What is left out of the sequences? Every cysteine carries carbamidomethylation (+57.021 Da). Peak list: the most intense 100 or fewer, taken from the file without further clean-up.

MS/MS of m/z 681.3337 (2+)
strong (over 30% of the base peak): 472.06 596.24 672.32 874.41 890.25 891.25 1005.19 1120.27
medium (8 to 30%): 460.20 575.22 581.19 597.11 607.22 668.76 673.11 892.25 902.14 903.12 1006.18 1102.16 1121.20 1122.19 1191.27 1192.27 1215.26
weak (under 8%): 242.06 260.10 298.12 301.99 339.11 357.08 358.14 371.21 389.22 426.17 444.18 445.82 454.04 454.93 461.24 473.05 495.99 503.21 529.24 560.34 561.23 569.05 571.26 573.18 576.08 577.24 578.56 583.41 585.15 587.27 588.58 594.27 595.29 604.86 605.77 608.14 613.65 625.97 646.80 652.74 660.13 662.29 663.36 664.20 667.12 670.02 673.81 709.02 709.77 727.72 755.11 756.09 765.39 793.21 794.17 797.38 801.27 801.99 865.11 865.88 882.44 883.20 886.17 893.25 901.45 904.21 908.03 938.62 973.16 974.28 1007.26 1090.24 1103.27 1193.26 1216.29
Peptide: GLADDPDAFAELK (0.99)
Modifications: none; Chemical formula: C60H92N14O22; Precursor error: +1.3 ppm; Explained intensity: 61%; Backbone bonds with an ion: 10 of 12; Measured neutral mass: 1360.653 Da; Termini: one end was not made by the enzyme; Residues the ladder does not order: G1-L2, D7-A8
Fragment annotation: [(890.25, "y8"), (596.24, "y11^2+"), (891.25, "y8 iso1"), (1120.27, "y10"), (672.32, "p-18^2+"), (472.06, "b5"), (1005.19, "y9"), (1121.20, "y10 iso1"), (1191.27, "y11"), (1006.18, "y9 iso1"), (902.14, "b9"), (1192.27, "y11 iso1"), (460.20, "y4"), (1102.16, "b11"), (607.22, "y5"), (903.12, "b9 iso1"), (1215.26, "b12"), (357.08, "b4"), (454.04, "b5-18"), (973.16, "b10"), (755.11, "b8"), (473.05, "b5 iso1"), (461.24, "y4 iso1"), (260.10, "y2"), (974.28, "b10 iso1"), (608.14, "y5 iso1"), (793.21, "y7"), (569.05, "b6"), (1216.29, "b12 iso1"), (756.09, "b8 iso1"), (660.13, "y6-18"), (454.93, "b5-18 iso1")]

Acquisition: Sample: Ceratopteris richardii. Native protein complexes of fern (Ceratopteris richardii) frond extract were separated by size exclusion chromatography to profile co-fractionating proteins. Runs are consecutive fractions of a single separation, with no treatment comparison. The sample: run type: fraction series; material: frond extract; extract: native extract, size exclusion chromatography. Proteolysis was carried out with trypsin. The experiment used Orbitrap Fusion as its mass spectrometer. Low-resolution MS/MS; allow 0.5 m/z on fragment masses.